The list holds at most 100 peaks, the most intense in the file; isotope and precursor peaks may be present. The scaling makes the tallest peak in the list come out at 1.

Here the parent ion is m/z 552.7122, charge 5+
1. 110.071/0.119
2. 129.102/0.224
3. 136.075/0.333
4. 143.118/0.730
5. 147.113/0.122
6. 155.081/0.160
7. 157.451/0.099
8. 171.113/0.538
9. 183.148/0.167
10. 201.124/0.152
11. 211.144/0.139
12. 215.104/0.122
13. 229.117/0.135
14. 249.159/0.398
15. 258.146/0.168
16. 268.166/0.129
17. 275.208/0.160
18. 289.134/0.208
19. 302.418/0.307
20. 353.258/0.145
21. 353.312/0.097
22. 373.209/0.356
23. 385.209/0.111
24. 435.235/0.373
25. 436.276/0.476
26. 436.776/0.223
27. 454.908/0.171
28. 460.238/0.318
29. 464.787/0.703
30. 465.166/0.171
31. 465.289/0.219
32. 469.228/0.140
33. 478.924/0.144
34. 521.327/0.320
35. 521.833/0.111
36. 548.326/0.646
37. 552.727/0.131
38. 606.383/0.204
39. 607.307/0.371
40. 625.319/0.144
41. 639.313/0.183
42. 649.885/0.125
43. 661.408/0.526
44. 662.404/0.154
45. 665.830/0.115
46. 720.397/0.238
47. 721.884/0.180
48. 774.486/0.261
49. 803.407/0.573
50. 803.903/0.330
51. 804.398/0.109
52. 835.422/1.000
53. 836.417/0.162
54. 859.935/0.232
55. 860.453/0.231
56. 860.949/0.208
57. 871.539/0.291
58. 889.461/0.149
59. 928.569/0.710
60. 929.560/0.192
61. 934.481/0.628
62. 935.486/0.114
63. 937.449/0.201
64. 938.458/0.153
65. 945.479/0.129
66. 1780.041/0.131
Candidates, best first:
#1 IYHSHIDAPKDIASGLIGPLIIC[Carbamidomethyl]KK, high, 99%
Mods: carbamidomethylation on C23
Calculated monoisotopic mass: 2758.5204 Da
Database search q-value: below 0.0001
Organism: Homo sapiens
Observed mass: 2758.525 Da
Order not shown by the fragments: I1-A8, P9-D11, I12-A13
What each peak is: y1 at 147.113 | y2 at 275.208 | y3 at 435.235 | y4 at 548.326 | y5 at 661.408 | y6 at 774.486 | y7 at 871.539 | y7^2 at 436.276 | y8 at 928.569 | y8^2 at 464.787 | y9^2 at 521.327 | y11^2 at 606.383 | y12^2 at 649.885 | b8 at 937.449 | b8^2 at 469.228 | b11^2 at 639.313 | b15^2 at 803.407 | b16^2 at 859.935 | y1-H2O at 129.102 | a2 at 249.159 | int. GL-CO at 143.118 | int. GP at 155.081 | int. GL at 171.113 | int. PL-CO at 183.148 | int. ID-CO at 201.124 | int. PL at 211.144 | int. ID at 229.117 | int. SGL at 258.146 | int. IGP at 268.166 | int. C[Carbamidomethyl]K at 289.134 | H immonium at 110.071 | Y immonium at 136.075 | y7^2 iso1 at 436.776 | y8^2 iso1 at 465.289 | y9^2 iso1 at 521.833 | b15^2 iso1 at 803.903 | b15^2 iso2 at 804.398 | b8 iso1 at 938.458

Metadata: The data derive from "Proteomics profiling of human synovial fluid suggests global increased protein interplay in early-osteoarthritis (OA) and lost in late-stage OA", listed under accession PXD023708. The sample was obtained from Homo sapiens. The protein sample was treated with trypsin for digestion. Fragment spectra were generated by HCD and measured on Q Exactive HF-X.